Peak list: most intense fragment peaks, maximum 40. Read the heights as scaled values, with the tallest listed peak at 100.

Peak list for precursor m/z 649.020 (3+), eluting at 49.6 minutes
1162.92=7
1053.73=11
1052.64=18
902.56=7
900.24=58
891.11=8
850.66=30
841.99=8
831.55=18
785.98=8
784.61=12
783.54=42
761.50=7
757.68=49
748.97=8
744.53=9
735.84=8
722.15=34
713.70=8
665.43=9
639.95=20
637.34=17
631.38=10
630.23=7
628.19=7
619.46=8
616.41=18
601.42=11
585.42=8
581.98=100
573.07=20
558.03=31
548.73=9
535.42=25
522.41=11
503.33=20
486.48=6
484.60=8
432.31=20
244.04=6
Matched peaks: 432.31 is y4+, 503.33 is y5+, 616.41 is y6+, 744.53 is y7+, 831.55 is y8+, 902.56 is y9+, 581.98 is y11++, 585.42 is b5+, 783.54 is b7+, 522.41 is b9++, 558.03 is b10++, 601.42 is b11++, 722.15 is b13++, 757.68 is b14++, 850.66 is b16++, 900.24 is b17++, 573.07 is y11-H2O++, 891.11 is b17-H2O++, 665.43 is b12++ or b6-NH3+, 785.98 is b15++ or y15-H2O++, 784.61 is b7+ M+1
Putative peptide: VTRIDPTPYASQIAGEVK
Confidence: 0.99
Competing matches: none in contention
Mods: none
Elemental formula: C86H141N23O28
Calculated mass: 1944.0316 Da
Share of listed intensity explained: 73%
Bond coverage: 10 of 17
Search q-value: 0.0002
Protein match: 3-oxoacyl-[acyl-carrier-protein] synthase 2 (BAE27_00515, A0A1E7YRC1)
Species: Acidithiobacillus caldus
Precursor neutral mass: 1944.038 Da

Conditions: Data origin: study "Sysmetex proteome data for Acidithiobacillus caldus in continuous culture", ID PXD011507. The specimen is from Acidithiobacillus caldus. Experimental condition: strain: DSM 8584; genome: GCF_000175575.2; setting: axenic continuous culture, 38 °C; medium: Mackintosh basal salt medium with 5 mM potassium tetrathionate, pH 2.0. Protease: trypsin. The fragmentation method was CID, and the measurements were made on LTQ Orbitrap Elite. Expect fragment mass errors of up to 0.5 m/z.